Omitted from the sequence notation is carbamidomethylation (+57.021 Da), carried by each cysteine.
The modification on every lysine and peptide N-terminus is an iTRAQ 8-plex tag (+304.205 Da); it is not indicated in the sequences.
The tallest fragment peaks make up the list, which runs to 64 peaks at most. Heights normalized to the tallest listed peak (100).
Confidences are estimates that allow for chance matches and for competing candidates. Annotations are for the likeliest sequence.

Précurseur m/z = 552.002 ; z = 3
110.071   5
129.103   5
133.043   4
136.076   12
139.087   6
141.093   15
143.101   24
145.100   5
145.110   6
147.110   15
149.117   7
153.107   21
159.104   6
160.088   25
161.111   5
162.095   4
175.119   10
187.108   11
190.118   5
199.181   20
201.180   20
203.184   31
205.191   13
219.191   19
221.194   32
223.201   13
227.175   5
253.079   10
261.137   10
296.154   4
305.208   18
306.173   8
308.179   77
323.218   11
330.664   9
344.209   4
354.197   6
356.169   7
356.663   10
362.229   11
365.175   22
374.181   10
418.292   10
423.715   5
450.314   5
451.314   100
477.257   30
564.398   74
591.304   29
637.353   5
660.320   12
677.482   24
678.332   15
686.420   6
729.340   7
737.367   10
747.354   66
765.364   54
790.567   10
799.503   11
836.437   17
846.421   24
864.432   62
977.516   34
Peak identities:
- 451.314: y1 +K
- 564.398: y2 +I
- 677.482: y3 +I
- 790.567: y4 +L
- 362.229: b1 +G
- 477.257: b2 +D
- 591.304: b3 +N
- 678.332: b4 +S
- 765.364: b5 +S
- 864.432: b6 +V
- 977.516: b7 +L
- 660.320: b4-H2O
- 747.354: b5-H2O
- 846.421: b6-H2O
- 737.367: a5
- 836.437: a6
- 187.108: internal SV
- 199.181: internal LI-CO
- 227.175: internal LI
Interpretation: GDNSSVLIIK
Estimated confidence: firm
PTMs: only the fixed ones | Molecular formula: C59[13C]14H128N18[15N]2O22 | Calculated mass: 1652.9922 Da | Matched intensity: 52% | Bonds covered: 9 of 9 | Order not shown by the fragments: none

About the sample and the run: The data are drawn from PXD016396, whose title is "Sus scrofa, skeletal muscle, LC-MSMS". The sample comes from Sus scrofa domesticus. Muscle lysed in SDS/urea buffer with PMSF, reduced with TCEP, alkylated with iodoacetamide, trypsin digested, iTRAQ 8-plex labelled, pooled and fractionated; nano-LC-MS/MS on an Orbitrap instrument. Sample details: run type: fraction series; strain: Duroc x Landrace x Large White crossbred; material: longissimus dorsi skeletal muscle; multiplexed diets: control (1.31% lysine), lysine deficiency (0.83% lysine), lysine rescue, pooled reference; fraction: 14. The proteins were cleaved with trypsin. The spectra come from Orbitrap Fusion, and fragmentation was by HCD.